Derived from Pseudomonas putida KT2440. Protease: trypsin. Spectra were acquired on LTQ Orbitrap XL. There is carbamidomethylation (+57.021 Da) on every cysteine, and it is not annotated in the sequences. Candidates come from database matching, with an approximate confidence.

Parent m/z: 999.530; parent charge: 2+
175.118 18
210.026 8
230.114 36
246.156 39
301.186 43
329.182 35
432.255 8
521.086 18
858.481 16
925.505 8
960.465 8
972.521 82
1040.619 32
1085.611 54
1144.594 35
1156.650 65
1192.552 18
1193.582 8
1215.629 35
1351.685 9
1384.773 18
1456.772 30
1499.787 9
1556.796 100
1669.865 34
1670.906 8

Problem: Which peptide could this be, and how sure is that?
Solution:
#1 TAGVLGDDLALNAQQVTGVR	firm

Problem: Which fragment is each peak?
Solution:
175.118	y1
230.114	b3
301.186	a4
329.182	b4
432.255	y4
858.481	y8
972.521	y9
1085.611	y10
1156.650	y11
1384.773	y13
1499.787	y14
1556.796	y15
1669.865	y16